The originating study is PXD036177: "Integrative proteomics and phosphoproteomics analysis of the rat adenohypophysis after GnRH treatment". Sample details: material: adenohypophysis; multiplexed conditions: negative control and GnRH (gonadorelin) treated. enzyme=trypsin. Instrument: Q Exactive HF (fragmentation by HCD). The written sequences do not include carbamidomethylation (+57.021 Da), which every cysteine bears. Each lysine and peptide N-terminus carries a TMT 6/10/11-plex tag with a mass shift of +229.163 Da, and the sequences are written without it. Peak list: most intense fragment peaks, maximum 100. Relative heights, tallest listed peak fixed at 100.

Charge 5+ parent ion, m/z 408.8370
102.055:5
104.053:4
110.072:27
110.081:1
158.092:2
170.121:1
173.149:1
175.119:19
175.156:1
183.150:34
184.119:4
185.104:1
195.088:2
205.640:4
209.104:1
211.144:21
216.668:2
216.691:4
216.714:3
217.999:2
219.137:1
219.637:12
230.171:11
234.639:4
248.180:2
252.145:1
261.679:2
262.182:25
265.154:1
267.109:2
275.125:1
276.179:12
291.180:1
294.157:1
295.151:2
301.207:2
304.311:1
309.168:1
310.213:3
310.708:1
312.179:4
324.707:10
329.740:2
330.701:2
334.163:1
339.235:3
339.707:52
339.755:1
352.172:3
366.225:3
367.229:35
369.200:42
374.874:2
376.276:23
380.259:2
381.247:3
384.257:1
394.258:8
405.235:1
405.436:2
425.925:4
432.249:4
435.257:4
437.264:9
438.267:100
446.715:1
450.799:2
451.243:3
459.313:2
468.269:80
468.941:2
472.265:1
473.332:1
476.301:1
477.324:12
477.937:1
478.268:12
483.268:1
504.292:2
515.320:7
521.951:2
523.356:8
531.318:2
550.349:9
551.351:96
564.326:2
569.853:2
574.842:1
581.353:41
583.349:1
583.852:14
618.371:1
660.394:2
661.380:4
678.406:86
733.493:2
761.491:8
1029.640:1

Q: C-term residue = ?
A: Lysine (K)

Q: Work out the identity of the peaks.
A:
y1 +K 376.276
y2 +T 477.324
b2^2 +KA 329.740
b3^2 +E 394.258
b4^2 +I 450.799
b5 +E 1029.640
b5^2 515.320
b6^2 +H 583.852
b7^3 +H 435.257
b8^3 +E 478.268
b9^3 +M 521.951
y2-18 459.313
b6-18^2 574.842
precursor-18^5 405.235
precursor-17^5 405.436
immonium E 102.055
immonium M 104.053
immonium H 110.072
cleaved tag 230.171

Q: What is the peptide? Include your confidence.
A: KAEIEHHEMTK
Confidence: confident, 98%